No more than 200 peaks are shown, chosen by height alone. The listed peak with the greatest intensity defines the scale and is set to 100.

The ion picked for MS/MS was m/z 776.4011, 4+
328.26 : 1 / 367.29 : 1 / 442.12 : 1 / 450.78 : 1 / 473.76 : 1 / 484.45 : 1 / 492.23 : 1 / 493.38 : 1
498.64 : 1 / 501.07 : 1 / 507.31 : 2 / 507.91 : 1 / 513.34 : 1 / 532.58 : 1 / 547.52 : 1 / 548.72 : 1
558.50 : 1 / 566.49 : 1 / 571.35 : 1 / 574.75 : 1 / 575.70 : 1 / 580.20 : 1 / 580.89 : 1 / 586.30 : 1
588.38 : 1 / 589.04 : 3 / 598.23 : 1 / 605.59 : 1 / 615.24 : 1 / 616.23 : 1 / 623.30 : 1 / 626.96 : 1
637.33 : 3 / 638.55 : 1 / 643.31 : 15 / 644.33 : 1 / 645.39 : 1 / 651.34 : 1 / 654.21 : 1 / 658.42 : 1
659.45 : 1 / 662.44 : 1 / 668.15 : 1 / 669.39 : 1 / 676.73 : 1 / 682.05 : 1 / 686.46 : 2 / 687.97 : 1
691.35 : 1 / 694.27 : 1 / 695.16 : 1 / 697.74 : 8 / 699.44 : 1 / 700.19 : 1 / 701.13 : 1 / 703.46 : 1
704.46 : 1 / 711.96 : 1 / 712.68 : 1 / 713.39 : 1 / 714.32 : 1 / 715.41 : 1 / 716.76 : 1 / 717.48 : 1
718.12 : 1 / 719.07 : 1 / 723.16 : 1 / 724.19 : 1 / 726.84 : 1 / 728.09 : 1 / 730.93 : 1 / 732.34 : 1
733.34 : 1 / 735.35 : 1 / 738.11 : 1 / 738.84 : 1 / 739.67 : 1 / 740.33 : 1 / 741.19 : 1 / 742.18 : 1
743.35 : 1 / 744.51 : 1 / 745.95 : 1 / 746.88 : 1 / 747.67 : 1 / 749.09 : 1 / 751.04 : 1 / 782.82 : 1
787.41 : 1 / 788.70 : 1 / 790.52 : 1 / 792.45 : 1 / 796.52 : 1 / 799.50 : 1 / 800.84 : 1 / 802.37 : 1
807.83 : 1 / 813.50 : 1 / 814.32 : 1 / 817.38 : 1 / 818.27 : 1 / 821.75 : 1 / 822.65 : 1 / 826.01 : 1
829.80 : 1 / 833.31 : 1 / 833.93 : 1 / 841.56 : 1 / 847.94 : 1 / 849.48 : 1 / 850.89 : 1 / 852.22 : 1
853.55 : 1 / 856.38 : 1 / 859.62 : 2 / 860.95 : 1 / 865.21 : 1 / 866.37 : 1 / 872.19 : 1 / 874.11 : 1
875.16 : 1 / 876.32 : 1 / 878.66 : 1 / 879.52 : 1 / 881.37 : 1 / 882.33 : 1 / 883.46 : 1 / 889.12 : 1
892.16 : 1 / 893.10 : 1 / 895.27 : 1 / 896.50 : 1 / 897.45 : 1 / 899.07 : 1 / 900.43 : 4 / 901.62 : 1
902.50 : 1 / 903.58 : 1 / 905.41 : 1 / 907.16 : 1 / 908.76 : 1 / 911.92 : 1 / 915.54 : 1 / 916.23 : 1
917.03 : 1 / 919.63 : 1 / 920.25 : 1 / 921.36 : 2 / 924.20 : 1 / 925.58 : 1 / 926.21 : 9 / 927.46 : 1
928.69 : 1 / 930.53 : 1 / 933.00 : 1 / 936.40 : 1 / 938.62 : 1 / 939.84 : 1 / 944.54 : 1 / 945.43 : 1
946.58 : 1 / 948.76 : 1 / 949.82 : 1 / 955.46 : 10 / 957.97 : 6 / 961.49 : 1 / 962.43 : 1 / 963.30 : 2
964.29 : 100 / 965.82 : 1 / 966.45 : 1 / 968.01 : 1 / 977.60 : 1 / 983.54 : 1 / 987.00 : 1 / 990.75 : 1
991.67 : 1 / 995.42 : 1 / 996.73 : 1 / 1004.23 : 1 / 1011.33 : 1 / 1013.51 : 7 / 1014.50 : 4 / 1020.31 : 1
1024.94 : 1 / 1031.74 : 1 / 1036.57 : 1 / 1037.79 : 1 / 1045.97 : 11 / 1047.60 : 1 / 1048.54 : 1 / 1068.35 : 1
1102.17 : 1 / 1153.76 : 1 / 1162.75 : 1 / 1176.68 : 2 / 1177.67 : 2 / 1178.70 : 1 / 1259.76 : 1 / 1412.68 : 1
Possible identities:
1. DVLGKDGTNIYPTQNQVVEQKQMQQKL (90%)
Modifications: none
Share of listed intensity explained: 55%
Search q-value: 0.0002
Annotation: 507.31 is b10++, 589.04 is b11++, 643.31 is y16+++, 697.74 is y17+++, 900.43 is b9, 901.62 is b9 isotope, 926.21 is y24+++, 955.46 is y16-NH3++ or y16-H2O++, 964.29 is y16++, 1045.97 is y17++, 1176.68 is b11, 1177.67 is b11 isotope

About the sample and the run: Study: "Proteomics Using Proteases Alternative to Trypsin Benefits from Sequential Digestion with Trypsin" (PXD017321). The material is from Schizosaccharomyces pombe OY26. The sample: strain: oy26; material: whole cell lysate; extract: in-gel digest with AspN. Protease for the digest: Asp-N. The measurements used LTQ Orbitrap Elite as the mass spectrometer and CID for fragmentation. Fragment masses are of low resolution, good to about 0.5 m/z.